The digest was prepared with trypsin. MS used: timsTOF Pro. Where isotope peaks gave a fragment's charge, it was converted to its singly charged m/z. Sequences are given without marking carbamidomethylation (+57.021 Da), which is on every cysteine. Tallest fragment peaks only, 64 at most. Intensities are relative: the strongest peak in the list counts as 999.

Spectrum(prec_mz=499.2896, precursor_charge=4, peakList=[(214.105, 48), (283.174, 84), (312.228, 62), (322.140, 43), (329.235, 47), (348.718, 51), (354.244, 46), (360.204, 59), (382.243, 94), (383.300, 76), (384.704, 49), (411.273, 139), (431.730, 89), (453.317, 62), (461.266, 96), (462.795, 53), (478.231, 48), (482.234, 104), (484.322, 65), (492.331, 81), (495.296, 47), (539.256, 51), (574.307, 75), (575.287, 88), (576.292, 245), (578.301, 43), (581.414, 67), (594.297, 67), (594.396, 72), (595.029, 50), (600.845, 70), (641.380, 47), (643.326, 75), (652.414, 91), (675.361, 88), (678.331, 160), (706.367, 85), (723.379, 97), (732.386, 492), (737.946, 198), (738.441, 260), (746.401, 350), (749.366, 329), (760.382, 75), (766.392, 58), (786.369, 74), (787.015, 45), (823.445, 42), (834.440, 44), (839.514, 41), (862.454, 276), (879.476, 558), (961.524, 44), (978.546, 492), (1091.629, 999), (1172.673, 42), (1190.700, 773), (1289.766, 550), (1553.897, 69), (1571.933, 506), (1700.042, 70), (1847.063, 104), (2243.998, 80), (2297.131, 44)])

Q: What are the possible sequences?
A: FM(+15.99)KPGKVVLVLAGRYSGR, very high, 99%

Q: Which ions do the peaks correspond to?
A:
y4+: 482.234
y7+: 766.392
y8+: 879.476
y9+: 978.546
y10+: 1091.629
y11+: 1190.700
y12+: 1289.766
y14++: 737.946
y15+: 1571.933
y16+: 1700.042
y17+: 1847.063
y6-NH3+: 678.331
y7-NH3+: 749.366
y8-NH3+: 862.454
y8-NH3++: 431.730
y9-NH3+: 961.524
b6-CH4SO+: 641.380
b8-CH4SO+: 839.514
internal KPG: 283.174
internal VVL: 312.228
internal PGKV: 382.243
internal KPGK: 411.273
internal PGKVVL: 594.396
y14++ isotope: 738.441

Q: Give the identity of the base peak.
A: Identity of m/z 1091.629: y10+ - the last 10 residues (LVLAGRYSGR), charge 1+.

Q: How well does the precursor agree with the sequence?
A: The m/z calculates to 499.2897, so the error is -0.1 ppm.